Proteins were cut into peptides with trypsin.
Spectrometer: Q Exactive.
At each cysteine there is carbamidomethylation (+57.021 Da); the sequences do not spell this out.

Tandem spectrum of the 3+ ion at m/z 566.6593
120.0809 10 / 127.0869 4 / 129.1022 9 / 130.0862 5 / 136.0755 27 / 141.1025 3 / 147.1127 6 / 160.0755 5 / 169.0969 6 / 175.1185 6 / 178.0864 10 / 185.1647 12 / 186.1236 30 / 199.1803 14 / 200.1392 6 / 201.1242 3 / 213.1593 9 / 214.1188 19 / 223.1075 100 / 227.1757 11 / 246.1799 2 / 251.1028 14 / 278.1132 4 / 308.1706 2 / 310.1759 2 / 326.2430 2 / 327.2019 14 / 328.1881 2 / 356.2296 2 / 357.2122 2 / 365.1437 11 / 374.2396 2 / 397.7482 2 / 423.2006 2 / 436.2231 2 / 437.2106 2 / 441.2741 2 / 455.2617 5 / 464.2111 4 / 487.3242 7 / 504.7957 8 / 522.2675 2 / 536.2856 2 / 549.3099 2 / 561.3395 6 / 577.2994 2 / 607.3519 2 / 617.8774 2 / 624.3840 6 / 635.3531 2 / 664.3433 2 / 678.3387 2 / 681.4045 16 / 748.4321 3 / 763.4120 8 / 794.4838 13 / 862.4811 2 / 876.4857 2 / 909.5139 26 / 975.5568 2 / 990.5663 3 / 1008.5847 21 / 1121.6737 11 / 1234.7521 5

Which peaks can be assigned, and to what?
147.1127 → y1
246.1799 → y2
374.2396 → y3
487.3242 → y4
624.3840 → y5
681.4045 → y6
794.4838 → y7
397.7482 → y7++
909.5139 → y8
455.2617 → y8++
1008.5847 → y9
504.7957 → y9++
1121.6737 → y10
561.3395 → y10++
1234.7521 → y11
617.8774 → y11++
251.1028 → b2
365.1437 → b3
464.2111 → b4
577.2994 → b5
129.1022 → y1-H2O
130.0862 → y1-NH3
356.2296 → y3-H2O
357.2122 → y3-NH3
607.3519 → y5-NH3
990.5663 → y9-H2O
223.1075 → a2
185.1647 → int(VL-CO)
186.1236 → int(NV-CO)
199.1803 → int(LL-CO)
213.1593 → int(VL)
214.1188 → int(NV)
227.1757 → int(LL)
278.1132 → int(YN)
308.1706 → int(LGH)
326.2430 → int(VLL)
327.2019 → int(NVL)
328.1881 → int(LVD)
423.2006 → int(DLGH)
441.2741 → int(LLVD)
136.0755 → imm(Y)

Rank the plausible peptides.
{"SYNVLLVDLGHLQVK": "99%"}

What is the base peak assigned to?
m/z 223.1075 is assigned as a2, that is, the first 2 residues (SY), charge 1+, minus CO.

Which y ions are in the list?
y1, y2, y3, y4, y5, y6, y7, y8, y9, y10 and y11.

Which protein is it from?
Secreted protein (DPMN_029105, A0A9D4RF61), residues 36 to 50.